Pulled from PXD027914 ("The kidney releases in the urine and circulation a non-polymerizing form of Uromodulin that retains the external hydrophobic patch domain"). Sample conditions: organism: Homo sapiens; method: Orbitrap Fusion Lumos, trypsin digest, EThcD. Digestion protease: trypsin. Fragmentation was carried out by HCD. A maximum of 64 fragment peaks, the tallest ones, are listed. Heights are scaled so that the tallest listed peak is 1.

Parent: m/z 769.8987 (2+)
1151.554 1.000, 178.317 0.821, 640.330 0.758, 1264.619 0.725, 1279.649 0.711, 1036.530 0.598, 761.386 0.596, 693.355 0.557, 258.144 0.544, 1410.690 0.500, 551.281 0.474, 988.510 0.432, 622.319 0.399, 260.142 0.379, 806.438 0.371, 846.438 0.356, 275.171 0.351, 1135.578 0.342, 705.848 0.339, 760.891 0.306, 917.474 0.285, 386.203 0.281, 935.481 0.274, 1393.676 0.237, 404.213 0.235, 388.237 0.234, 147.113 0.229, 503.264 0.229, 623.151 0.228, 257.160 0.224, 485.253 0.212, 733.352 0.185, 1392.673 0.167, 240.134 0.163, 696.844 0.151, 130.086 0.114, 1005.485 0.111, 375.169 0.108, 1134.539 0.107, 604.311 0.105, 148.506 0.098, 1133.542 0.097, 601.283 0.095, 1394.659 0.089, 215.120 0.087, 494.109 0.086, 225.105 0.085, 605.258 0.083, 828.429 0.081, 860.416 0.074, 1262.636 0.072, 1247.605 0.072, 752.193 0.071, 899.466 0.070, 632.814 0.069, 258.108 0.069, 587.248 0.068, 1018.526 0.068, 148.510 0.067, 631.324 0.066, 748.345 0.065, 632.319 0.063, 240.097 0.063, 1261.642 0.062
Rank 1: KMKDTELAAFEQK 0.99
Mods: none
Elemental formula: C67H111N17O22S
Monoisotopic mass: 1537.7810 Da
Mass error: +1.2 ppm
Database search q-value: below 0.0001
Neutral mass: 1537.783 Da
Fragment annotation: 1151.554: y10+; 640.330: y11++; 1264.619: b11+; 1279.649: y11+; 1036.530: y9+; 761.386: precursor-NH3++; 693.355: y6+; 258.144: y2-NH3+; 1410.690: y12+; 551.281: y4+; 988.510: b9+; 622.319: y5+; 260.142: b2+; 806.438: y7+; 846.438: b7+; 275.171: y2+; 1135.578: b10+; 705.848: y12++; 760.891: precursor-H2O++; 917.474: b8+; 386.203: y3-H2O+; 935.481: y8+; 1393.676: y12-NH3+; 404.213: y3+; 388.237: b3+; 147.113: y1+; 503.264: b4+; 257.160: y2-H2O+; 485.253: b4-H2O+; 733.352: b6+; 1392.673: b12+; 696.844: b12++; 130.086: y1-NH3+; 375.169: internal MKD; 1134.539: y10-NH3+; 604.311: b5+; 1133.542: y10-H2O+; 828.429: b7-H2O+; 1262.636: y11-H2O+ 13C; 1247.605: b11-NH3+; 899.466: b8-H2O+; 632.814: b11++; 258.108: internal EQ; 1018.526: y9-H2O+; 631.324: y11-H2O++; 240.097: internal EQ-H2O; 1261.642: y11-H2O+